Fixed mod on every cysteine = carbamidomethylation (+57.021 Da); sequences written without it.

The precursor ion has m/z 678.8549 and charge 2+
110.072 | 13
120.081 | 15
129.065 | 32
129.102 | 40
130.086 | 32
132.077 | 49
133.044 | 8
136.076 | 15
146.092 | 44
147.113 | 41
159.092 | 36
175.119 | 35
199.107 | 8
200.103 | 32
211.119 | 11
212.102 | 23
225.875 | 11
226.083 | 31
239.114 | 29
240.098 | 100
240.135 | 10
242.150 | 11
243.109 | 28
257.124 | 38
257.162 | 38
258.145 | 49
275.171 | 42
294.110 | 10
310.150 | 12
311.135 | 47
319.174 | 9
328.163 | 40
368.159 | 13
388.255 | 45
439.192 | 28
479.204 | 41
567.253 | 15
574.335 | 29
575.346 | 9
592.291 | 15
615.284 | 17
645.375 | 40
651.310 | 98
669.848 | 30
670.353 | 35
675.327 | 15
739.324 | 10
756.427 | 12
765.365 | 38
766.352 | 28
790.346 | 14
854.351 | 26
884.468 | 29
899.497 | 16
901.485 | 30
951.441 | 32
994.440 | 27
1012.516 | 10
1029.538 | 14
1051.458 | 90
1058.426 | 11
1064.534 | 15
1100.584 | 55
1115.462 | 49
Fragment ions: y1+ (147.113); y2+ (275.171); y3+ (388.255); y4+ (574.335); y5+ (645.375); y7+ (901.485); y8+ (1029.538); y9+ (1100.584); b2+ (257.124); b3+ (328.163); y1-H2O+ (129.102); y1-NH3+ (130.086); y2-H2O+ (257.162); y2-NH3+ (258.145); y7-NH3+ (884.468); y8-NH3+ (1012.516); b2-H2O+ (239.114); b2-NH3+ (240.098); b3-H2O+ (310.150); b3-NH3+ (311.135); b4-NH3+ (439.192); b5-NH3+ (567.253); b7-H2O+ (765.365); b7-NH3+ (766.352); b8-H2O+ (951.441); b9-H2O+ (1064.534); p-H2O++ (669.848); QA internal (200.103); LQ internal (242.150); imm(W) (159.092); p-H2O++ iso1 (670.353)
Candidates, best first:
  QQAQQQAWLQK | secure, 99%
PTMs: none | Matched intensity: 57%
Probable second peptide in the scan: NQGGFDM[+15.9949]ICSGR [z=2] - y1+ (175.119); b2+ (243.109); y3+ (319.174); y4+ (479.204); y5+ (592.291); y6+ (739.324); y7+ (854.351); y10+ (1115.462)

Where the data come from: Species of origin: Solanum lycopersicum. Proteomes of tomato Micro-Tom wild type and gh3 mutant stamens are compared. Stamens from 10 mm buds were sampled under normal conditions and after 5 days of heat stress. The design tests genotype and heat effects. Conditions of this sample: strain: Micro-Tom; material: stamens from 10 mm floral buds. Digestion: trypsin. Which instrument? Q Exactive.